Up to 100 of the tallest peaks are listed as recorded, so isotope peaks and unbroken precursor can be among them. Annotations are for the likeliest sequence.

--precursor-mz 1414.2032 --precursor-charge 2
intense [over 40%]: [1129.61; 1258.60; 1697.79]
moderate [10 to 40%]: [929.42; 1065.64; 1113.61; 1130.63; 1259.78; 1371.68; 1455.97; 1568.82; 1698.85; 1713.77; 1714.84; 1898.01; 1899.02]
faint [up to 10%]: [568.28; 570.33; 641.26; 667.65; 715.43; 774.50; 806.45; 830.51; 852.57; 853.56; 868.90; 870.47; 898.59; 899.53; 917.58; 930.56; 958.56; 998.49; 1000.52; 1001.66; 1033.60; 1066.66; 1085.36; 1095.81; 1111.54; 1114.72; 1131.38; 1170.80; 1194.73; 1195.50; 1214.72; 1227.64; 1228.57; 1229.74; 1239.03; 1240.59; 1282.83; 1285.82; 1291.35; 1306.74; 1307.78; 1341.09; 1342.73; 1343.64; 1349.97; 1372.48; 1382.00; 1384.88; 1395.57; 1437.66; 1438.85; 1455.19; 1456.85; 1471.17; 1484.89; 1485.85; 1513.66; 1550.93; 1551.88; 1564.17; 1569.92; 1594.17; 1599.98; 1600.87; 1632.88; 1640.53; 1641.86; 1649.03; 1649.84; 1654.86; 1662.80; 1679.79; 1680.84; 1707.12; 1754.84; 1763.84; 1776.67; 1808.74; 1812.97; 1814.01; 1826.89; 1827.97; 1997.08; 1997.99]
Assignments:
ion	m/z
y9	1129.61
y10	1258.60
b15	1697.79
y9 13C	1130.63
y14	1713.77
b14	1568.82
y11	1371.68
y14 13C	1714.84
b15 13C	1698.85
y16	1898.01
y10 13C	1259.78
b8	929.42
y16 13C	1899.02
b10	1113.61
b14 13C	1569.92
y15	1826.89
b15-H2O	1679.79
y5	641.26
y15 13C	1827.97
y12	1484.89
b9	1000.52
y7	917.58
b14-H2O	1550.93
b10 13C	1114.72
y10-H2O	1240.59
b9 13C	1001.66
b12	1342.73
y12 13C	1485.85
y17	1997.08
y17 13C	1997.99
y7-H2O	899.53
b7	830.51
b8 13C	930.56
b11	1227.64
b13-H2O	1437.66
b12 13C	1343.64
y4	570.33
y9-H2O	1111.54
Possible sequences:
* DFPEIEVVAINDLLEPDYLAYM(ox)LK at M+1 | 0.90
Modified residues: oxidation on M22 | Molecular formula: C131H200N26O41S | Monoisotopic mass: 2825.4085 Da | Bond coverage: 12 of 23 | Measured neutral mass: 2826.392 Da (M+1 peak)

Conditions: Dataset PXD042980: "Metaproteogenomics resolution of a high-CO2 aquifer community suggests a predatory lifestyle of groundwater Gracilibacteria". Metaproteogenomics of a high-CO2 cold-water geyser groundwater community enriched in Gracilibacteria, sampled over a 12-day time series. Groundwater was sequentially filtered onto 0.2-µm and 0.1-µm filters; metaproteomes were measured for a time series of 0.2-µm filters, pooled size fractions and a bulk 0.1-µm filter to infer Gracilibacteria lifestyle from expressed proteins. The enzyme used for digestion was trypsin. Recorded with CID fragmentation (instrument: LTQ Orbitrap Elite). Fragment m/z values are accurate only to about 0.5.